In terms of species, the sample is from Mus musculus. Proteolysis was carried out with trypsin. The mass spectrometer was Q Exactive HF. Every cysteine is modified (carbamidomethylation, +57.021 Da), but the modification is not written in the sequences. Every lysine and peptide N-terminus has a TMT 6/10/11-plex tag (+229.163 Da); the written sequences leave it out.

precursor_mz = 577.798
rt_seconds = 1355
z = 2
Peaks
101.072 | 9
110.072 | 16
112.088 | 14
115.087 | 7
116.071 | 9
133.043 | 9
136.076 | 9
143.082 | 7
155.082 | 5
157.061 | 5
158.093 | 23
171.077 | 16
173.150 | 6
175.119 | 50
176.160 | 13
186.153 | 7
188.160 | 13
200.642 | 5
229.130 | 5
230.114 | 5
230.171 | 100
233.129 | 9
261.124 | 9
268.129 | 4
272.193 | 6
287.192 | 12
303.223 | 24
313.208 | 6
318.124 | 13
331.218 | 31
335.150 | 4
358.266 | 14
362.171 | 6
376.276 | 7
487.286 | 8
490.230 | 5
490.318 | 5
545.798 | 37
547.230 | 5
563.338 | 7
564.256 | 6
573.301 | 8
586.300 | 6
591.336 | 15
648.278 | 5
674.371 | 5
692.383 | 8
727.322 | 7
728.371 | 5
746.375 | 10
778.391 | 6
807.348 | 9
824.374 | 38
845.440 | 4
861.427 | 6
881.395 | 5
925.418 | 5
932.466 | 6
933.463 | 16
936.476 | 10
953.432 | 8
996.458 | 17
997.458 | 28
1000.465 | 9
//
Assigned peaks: 101.072 (immonium Q); 112.088 (immonium R-NH3); 133.043 (immonium C(cam)); 136.076 (immonium Y); 158.093 (y1-NH3); 175.119 (y1); 230.171 (intact tag); 303.223 (a1); 318.124 (y2-NH3); 331.218 (b1); 335.150 (y2); 362.171 (PYT internal); 490.230 (PYTQ internal); 547.230 (y4-NH3); 563.338 (a3); 564.256 (y4); 591.336 (b3); 674.371 (b4-H2O); 692.383 (b4); 727.322 (y5); 807.348 (y6-NH3); 824.374 (y6)
Top hit: TPYTQCR 99%
Modifications: only the fixed ones | Chemical formula: C46[13C]4H80N13[15N]O15S | Calculated monoisotopic mass: 1153.5753 Da | Bonds covered: 6 of 6 | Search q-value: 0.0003 | Measured neutral mass: 1153.581 Da